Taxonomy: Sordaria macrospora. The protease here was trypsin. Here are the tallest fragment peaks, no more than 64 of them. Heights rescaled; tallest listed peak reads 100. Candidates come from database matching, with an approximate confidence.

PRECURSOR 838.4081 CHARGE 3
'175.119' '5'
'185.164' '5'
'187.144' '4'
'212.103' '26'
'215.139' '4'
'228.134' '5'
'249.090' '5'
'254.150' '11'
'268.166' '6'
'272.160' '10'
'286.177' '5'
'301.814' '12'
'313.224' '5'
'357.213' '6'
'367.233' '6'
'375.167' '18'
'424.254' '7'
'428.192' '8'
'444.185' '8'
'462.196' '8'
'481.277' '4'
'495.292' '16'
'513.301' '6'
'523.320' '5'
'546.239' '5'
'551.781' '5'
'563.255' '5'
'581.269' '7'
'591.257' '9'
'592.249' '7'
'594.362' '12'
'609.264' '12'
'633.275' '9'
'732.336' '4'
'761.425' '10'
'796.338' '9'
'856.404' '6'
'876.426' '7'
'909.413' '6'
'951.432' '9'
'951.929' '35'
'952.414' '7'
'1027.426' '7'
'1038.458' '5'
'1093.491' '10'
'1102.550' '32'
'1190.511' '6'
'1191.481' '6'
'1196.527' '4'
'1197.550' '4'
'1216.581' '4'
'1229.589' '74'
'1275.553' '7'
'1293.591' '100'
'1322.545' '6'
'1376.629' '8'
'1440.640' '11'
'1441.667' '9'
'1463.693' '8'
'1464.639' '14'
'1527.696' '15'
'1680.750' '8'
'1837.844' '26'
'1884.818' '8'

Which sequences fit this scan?
VATLAGVPNYSFPGTELYSSHM(ox)R
ID confidence: near certain

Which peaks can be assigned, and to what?
y1 175.119, internal-AGV 228.134, b3-H2O 254.150, internal-ATL-H2O 268.166, b3 272.160, internal-ATL 286.177, internal-ATLA 357.213, b4-H2O 367.233, internal-PNY 375.167, internal-PNYS 462.196, b6-H2O 495.292, b6 513.301, y4 546.239, b7-H2O 594.362, internal-PNYSF 609.264, y5 633.275, y6-CH4SO 732.336, y6 796.338, y7 909.413, y16²⁺ 951.432, y8 1038.458, y10 1196.527, y11-CH4SO 1229.589, y11-H2O 1275.553, y11 1293.591, y12 1440.640, y13-CH4SO 1463.693, y13 1527.696, y16-CH4SO 1837.844, y16-NH3 1884.818
Likely interfering peptide: TM(ox)YFTHTPENTIFAWDYNPEDGSLSNKR/4 at m/z 838.38, with b2 249.090, y7 761.425, y10 1102.550, y11 1216.581, y14 1680.750